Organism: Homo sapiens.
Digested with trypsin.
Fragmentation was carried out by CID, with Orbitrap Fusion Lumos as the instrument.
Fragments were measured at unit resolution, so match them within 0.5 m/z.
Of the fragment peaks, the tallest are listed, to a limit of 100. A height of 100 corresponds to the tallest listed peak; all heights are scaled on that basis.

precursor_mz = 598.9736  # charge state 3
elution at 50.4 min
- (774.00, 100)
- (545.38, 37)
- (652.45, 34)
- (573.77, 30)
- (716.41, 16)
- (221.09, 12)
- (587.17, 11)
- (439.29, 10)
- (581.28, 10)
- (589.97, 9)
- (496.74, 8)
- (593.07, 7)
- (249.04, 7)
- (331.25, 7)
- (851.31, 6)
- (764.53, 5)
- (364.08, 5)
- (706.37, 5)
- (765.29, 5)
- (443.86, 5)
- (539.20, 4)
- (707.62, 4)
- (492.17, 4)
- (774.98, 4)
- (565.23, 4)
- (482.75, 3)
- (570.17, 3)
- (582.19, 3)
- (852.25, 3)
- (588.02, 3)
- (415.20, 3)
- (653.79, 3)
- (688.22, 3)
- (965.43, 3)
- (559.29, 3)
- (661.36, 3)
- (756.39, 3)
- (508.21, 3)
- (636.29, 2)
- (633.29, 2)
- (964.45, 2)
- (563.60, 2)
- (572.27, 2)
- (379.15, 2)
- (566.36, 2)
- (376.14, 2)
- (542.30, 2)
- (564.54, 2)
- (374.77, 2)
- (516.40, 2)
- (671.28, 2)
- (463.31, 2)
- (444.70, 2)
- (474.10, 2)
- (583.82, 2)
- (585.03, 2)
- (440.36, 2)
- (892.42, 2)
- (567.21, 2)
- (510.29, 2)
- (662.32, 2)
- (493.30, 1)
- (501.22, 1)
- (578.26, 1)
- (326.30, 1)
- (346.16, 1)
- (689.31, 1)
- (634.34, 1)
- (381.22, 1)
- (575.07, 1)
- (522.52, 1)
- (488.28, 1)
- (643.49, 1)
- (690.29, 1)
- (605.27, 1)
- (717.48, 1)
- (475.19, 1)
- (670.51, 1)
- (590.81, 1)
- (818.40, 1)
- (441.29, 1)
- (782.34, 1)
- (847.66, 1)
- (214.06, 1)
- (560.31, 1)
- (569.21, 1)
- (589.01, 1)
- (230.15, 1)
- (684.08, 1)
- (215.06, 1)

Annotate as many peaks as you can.
y3 (661.36) | y5²⁺ (439.29) | y6²⁺ (496.74) | y7²⁺ (545.38) | y9²⁺ (652.45) | y10²⁺ (716.41) | y11²⁺ (774.00) | b2 (249.04) | b3 (364.08) | b4 (492.17) | b6 (706.37) | a2 (221.09) | b4+i (493.30) | y3+i (662.32)

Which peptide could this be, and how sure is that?
1) TFDQLTPDESK[TMT6plex]ER 99%

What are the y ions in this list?
y3, y5, y6, y7, y9, y10 and y11.

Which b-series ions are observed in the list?
b2, b3, b4 and b6.

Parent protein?
Reticulocalbin-1 (RCN1, Q15293), residues 71 to 83.

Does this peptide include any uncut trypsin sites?
1; cleavage was missed after K11.